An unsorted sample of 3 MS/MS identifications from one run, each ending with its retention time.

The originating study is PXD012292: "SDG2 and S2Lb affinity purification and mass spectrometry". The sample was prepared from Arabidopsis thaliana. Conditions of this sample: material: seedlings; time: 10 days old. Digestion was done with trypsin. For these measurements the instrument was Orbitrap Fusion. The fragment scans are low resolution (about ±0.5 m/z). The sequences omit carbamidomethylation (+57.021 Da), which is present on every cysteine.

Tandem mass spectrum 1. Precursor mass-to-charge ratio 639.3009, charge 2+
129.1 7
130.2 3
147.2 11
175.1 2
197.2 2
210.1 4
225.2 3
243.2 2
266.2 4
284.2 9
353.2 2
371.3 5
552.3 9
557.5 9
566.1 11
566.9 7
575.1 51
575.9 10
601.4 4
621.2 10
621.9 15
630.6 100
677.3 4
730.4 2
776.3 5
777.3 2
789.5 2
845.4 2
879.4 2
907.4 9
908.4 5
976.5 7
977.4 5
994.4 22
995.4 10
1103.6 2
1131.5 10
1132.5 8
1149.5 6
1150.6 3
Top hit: EFRDEVMSHK (confidence 99%)
Ions assigned: 630.6 -> p-H2O^2; 575.1 -> y9^2; 994.4 -> b8; 147.2 -> y1; 1131.5 -> b9; 995.4 -> b8 isotope; 284.2 -> y2; 907.4 -> b7; 1132.5 -> b9 isotope; 129.1 -> y1-H2O; 976.5 -> b8-H2O; 371.3 -> y3; 776.3 -> b6; 908.4 -> b7 isotope; 677.3 -> b5; 266.2 -> y2-H2O; 601.4 -> y5; 353.2 -> y3-H2O; 845.4 -> y7; 730.4 -> y6; 777.3 -> b6 isotope; 879.4 -> a7
Recorded at 19.2 min

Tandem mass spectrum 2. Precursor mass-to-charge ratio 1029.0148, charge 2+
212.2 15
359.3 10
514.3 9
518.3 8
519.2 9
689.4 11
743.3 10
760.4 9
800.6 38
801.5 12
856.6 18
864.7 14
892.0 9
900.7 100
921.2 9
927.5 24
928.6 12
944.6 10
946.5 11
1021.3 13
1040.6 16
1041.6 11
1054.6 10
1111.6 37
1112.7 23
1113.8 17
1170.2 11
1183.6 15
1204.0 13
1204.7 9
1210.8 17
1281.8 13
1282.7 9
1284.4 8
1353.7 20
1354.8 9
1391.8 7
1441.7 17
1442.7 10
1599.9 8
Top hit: SGIPNFCAVALALNDFGYK (confidence 99%)
Ions assigned: 900.7 -> y16^2; 1111.6 -> y10; 927.5 -> y8; 1112.7 -> y10 isotope; 856.6 -> y7; 1441.7 -> y13; 1210.8 -> y11; 1040.6 -> y9; 1183.6 -> b12-H2O; 1281.8 -> y12; 928.6 -> y8 isotope; 946.5 -> b9; 1041.6 -> y9 isotope; 743.3 -> y6; 1442.7 -> y13 isotope; 514.3 -> y4; 1282.7 -> y12 isotope
Recorded at 107.0 min

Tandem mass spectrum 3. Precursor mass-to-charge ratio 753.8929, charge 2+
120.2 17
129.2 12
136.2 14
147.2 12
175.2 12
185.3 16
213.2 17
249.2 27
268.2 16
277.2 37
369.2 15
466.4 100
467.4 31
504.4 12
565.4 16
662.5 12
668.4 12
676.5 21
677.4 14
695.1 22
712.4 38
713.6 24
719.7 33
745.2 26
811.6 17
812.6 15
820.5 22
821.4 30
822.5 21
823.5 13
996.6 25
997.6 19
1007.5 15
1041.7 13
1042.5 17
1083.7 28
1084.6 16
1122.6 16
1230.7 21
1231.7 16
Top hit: FEFSGGAVFVPPPR (confidence 99%)
Ions assigned: 466.4 -> y4; 712.4 -> y6; 277.2 -> b2; 467.4 -> y4 isotope; 1083.7 -> y11; 249.2 -> a2; 745.2 -> p-H2O^2; 996.6 -> y10; 1230.7 -> y12; 997.6 -> y10 isotope; 811.6 -> y7; 1084.6 -> y11 isotope; 1231.7 -> y12 isotope; 565.4 -> y5; 369.2 -> y3; 668.4 -> a7; 175.2 -> y1
Recorded at 74.2 min